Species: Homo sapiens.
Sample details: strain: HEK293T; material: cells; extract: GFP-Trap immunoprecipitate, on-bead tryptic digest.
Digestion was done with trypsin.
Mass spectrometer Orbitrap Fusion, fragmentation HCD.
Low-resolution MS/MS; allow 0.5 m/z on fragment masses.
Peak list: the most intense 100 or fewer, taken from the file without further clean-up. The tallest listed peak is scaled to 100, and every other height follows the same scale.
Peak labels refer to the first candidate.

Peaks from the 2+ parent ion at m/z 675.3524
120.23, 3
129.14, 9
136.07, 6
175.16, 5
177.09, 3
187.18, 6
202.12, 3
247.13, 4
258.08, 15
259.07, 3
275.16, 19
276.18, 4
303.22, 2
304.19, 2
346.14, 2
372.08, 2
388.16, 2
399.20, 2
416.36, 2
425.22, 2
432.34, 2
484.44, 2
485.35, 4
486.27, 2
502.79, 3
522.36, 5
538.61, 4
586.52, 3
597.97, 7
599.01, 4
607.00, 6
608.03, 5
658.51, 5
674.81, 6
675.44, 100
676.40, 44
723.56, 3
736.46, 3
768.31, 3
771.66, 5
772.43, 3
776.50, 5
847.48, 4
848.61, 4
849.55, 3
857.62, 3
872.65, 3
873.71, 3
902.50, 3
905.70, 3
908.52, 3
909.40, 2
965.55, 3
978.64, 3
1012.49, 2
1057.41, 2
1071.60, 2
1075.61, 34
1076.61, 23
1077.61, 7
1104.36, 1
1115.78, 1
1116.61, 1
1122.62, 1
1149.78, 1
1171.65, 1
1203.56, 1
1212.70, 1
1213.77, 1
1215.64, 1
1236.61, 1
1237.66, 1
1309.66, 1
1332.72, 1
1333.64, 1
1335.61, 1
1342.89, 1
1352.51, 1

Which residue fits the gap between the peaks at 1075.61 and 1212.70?
A difference of 137.09 is observed; it matches histidine (H), residue mass 137.06.

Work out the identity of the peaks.
175.16: y(1) +R
522.36: y(4) +LFS
736.46: y(6) +VD
425.22: y(7)++ +L
978.64: y(8) +E
1075.61: y(9) +P
538.61: y(9)++
1212.70: y(10) +H
607.00: y(10)++
275.16: b(2) +HH
372.08: b(3) +P
416.36: y(7)-H2O++
597.97: y(10)-H2O++
1071.60: b(9)-NH3
247.13: a(2)
120.23: immonium F
1076.61: y(9) iso1
1213.77: y(10) iso1

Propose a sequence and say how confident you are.
1. HHPELVDLFSR, confident

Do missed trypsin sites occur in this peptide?
No.

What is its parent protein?
Inhibitor of Bruton tyrosine kinase (IBTK, Q9P2D0), residues 164 to 174.

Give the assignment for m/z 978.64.
The m/z 978.64 peak is y(8), meaning the last 8 residues (ELVDLFSR), charge 1+.

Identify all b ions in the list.
b2 and b3.